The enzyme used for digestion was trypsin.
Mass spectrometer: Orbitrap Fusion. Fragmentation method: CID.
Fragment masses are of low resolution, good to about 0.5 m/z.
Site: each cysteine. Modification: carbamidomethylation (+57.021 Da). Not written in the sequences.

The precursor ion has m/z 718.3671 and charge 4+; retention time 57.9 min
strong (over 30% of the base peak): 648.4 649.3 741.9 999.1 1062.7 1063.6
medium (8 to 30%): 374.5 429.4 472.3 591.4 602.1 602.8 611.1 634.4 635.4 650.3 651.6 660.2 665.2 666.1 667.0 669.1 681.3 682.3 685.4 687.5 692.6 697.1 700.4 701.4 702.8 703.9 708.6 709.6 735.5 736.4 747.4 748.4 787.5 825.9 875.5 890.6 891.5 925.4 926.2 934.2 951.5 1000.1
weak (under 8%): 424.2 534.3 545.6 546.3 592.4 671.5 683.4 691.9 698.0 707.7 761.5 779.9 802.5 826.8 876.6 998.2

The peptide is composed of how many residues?
The peptide is 24 residues long.

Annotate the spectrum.
y7(2+) 374.5 | b7(2+) 472.3 | y4 534.3 | y5 591.4 | y5 13C 592.4 | y6 648.4 | y6 13C 649.3 | y18(3+) 681.3 | b18(3+) 741.9 | y7 747.4 | y7 13C 748.4 | b20(3+) 779.9 | a6 802.5 | y8 875.5 | y8 13C 876.6 | b14(2+) 890.6 | b15(2+) 934.2 | b17(2+) 1062.7

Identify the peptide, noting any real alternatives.
MRHYEIIFLVHPDQSEQVGGMVER
Reliability: 0.99
Next best: -

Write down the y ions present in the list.
y4, y5, y6, y7, y8 and y18.

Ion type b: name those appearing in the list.
b7, b14, b15, b17, b18 and b20.

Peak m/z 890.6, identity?
The ion b14(2+) gives the peak at m/z 890.6; it corresponds to the first 14 residues (MRHYEIIFLVHPDQ), charge 2+.

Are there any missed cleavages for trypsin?
The peptide has 1, after R2.